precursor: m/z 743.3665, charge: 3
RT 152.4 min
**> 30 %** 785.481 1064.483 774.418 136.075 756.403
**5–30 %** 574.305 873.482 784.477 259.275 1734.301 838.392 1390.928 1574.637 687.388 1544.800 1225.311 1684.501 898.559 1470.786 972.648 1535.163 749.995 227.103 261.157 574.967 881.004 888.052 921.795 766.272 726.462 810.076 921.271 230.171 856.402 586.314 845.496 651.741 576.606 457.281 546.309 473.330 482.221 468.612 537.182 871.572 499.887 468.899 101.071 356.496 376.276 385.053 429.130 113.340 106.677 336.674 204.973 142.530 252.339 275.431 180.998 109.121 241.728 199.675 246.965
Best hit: [TMT6plex]-ESQLSVYQPELQDFC[Carbamidomethyl]R
ID confidence: fairly confident, 90%
Elemental formula: C94[13C]4H151N24[15N]O32S
Theoretical neutral mass: 2227.0782 Da
Error: -0.2 ppm
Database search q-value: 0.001
Observed mass: 2227.078 Da
Residues whose order the peaks leave open: E1-Q3, Y7-Q8, P9-E10, L11-D13, F14-R16
Interpreted peaks: 101.071 = imm. Q, 136.075 = imm. Y, 230.171 = tag ion, 482.221 = y3, 546.309 = a3, 574.305 = b3, 687.388 = b4, 756.403 = b5-H2O, 774.418 = b5, 838.392 = y6, 845.496 = a6, 873.482 = b6, 1064.483 = y8

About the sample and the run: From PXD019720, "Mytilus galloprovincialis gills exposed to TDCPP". The sample material stems from Mytilus galloprovincialis. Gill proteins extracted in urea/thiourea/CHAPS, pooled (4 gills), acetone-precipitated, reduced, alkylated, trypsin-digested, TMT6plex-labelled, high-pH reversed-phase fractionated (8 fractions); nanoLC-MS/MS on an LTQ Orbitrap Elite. Conditions of this sample: run type: fraction series; material: gills; mixed conditions: control, solvent control (acetone) and TDCPP 10 µg/L at 7 and 28 days; extract: high pH reversed-phase peptide fraction; fraction: fraction 3. The protease used was trypsin. Source instrument: LTQ Orbitrap Elite.